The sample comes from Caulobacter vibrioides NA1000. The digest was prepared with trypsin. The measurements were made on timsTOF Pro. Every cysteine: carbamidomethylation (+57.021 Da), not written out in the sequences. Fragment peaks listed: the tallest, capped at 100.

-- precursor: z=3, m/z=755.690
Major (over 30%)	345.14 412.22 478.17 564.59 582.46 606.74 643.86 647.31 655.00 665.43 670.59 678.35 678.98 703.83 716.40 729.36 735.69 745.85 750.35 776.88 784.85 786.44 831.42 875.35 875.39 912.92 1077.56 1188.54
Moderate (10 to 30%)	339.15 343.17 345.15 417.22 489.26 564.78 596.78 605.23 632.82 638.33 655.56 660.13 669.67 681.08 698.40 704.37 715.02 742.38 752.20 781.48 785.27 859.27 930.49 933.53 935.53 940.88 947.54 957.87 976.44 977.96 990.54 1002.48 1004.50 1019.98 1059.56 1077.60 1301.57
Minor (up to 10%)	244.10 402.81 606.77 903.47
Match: ADGTVSKEDAVDM[Oxidation]VDQVEGGVK (prob. 90%)
Explained intensity: 16% | Bond coverage: 7 of 21 | Taxon: Caulobacter vibrioides | Measured neutral mass: 2264.048 Da | Order taken from the database: A1-T4, V5-V11, Q16-V17, E18-K22
Identified fragments: [(345.14, "b4"), (489.26, "y5"), (564.78, "y11-CH4SO++"), (596.78, "y11++"), (716.40, "y7"), (831.42, "y8"), (930.49, "y9"), (1002.48, "y19-H2O++"), (1188.54, "b12")]